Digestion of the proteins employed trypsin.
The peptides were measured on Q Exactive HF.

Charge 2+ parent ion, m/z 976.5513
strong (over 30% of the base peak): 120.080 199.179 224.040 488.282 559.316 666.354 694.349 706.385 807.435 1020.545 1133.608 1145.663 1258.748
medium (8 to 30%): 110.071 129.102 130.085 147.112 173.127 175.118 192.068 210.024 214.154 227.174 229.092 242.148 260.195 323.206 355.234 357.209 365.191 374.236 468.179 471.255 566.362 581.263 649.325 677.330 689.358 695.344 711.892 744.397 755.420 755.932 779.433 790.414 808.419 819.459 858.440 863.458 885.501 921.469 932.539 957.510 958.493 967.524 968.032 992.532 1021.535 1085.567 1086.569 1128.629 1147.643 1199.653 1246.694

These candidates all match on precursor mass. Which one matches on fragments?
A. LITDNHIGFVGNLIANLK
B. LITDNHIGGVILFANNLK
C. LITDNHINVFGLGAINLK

Choice B, LITDNHIGGVILFANNLK. Totals of matched b and y ions: 10 for A, 18 for B and 13 for C.

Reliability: high
Identified fragments: 147.11: y1; 260.20: y2; 374.24: y3; 488.28: y4; 559.32: y5; 706.39: y6; 819.46: y7; 932.54: y8; 1145.66: y11; 1258.75: y12; 755.42: y14++; 863.46: y16++; 227.17: b2; 694.35: b6; 807.44: b7; 921.47: b9; 1020.55: b10; 1133.61: b11; 1246.69: b12; 129.10: y1-H2O; 130.09: y1-NH3; 357.21: y3-NH3; 471.26: y4-NH3; 689.36: y6-NH3; 1128.63: y11-NH3; 677.33: b6-NH3; 790.41: b7-NH3; 199.18: a2; 666.35: a6; 779.43: a7; 967.52: precursor-H2O++; 968.03: precursor-NH3++; 229.09: internal NN; 365.19: internal NHI; 468.18: internal TDNH; 110.07: immonium H; 120.08: immonium F